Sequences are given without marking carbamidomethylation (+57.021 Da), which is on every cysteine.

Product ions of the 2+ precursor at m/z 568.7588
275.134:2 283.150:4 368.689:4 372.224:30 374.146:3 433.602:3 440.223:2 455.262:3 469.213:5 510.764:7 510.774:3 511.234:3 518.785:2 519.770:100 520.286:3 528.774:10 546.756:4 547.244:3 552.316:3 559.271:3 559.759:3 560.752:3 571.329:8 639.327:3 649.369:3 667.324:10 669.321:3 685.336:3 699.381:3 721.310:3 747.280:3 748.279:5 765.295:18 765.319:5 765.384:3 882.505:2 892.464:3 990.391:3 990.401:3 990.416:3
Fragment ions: 372.22 -> y3 +PQK, 699.38 -> y6 +EPT, 765.30 -> b7, 990.40 -> b9 +PQ, 455.26 -> y4-H2O, 552.32 -> y5-H2O, 283.15 -> b3-H3PO4, 469.21 -> b5-H3PO4, 667.32 -> b7-H3PO4, 747.28 -> b7-H2O, 748.28 -> b7-NH3, 374.15 -> b7-H2O(2+), 519.77 -> precursor-H3PO4(2+), 559.76 -> precursor-H2O(2+)
Sequences that fit:
1) RGS[Phospho]GEPTPQK - 75%
2) RGSGEPT[Phospho]PQK - 20%
The peaks do not settle the modification site.
Source protein: Pecanex-like protein 3 (PCNX3, Q9H6A9); Location: 285-294; Taxon: Homo sapiens

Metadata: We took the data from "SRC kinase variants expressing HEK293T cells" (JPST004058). Species of origin: Homo sapiens. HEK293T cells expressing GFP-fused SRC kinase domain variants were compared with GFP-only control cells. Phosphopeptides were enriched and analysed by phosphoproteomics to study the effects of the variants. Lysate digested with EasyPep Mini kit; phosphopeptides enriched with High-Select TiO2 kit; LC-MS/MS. Experimental condition: strain: HEK293T; material: cell lysate; extract: TiO2 phosphopeptide enrichment. Peptides were produced with trypsin as the protease.